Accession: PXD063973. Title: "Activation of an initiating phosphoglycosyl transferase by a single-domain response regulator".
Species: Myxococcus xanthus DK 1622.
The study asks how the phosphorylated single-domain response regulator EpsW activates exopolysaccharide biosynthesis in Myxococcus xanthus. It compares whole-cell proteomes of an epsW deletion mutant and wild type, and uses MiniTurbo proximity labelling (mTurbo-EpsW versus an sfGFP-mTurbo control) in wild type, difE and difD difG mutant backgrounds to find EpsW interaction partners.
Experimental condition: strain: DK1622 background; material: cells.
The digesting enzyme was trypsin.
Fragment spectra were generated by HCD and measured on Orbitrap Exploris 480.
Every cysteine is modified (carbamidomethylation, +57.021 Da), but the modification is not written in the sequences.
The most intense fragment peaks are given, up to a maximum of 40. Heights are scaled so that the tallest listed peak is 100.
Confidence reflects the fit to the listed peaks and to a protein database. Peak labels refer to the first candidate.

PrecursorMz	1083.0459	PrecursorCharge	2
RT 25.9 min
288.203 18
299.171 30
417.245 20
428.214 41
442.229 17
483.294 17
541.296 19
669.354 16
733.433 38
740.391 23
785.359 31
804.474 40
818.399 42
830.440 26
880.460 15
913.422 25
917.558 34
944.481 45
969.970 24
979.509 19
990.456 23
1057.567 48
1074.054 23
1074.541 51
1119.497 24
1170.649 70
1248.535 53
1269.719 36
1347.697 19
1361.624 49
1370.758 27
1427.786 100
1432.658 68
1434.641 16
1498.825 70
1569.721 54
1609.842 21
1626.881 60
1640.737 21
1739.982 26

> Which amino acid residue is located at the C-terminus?
The residue is arginine (R).

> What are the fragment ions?
288.203 -> y2, 299.171 -> int(INA), 417.245 -> y3, 428.214 -> int(ANEI), 733.433 -> b7, 785.359 -> y14 2+, 804.474 -> b8, 818.399 -> y7, 913.422 -> y17 2+, 917.558 -> b9, 969.970 -> y18 2+, 990.456 -> y9, 1074.054 -> precursor-H2O 2+, 1074.541 -> precursor-NH3 2+, 1119.497 -> y10, 1248.535 -> y11, 1347.697 -> b13, 1361.624 -> y12, 1432.658 -> y13, 1569.721 -> y14, 1640.737 -> y15

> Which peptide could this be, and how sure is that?
LLINAAHAIEEGDSEANEIR
P(correct): 99%

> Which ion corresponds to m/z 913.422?
m/z 913.422 is y17 2+: the last 17 residues (NAAHAIEEGDSEANEIR), charge 2+.

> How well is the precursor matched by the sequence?
Error in ppm: +0.6 (calculated m/z 1083.0453).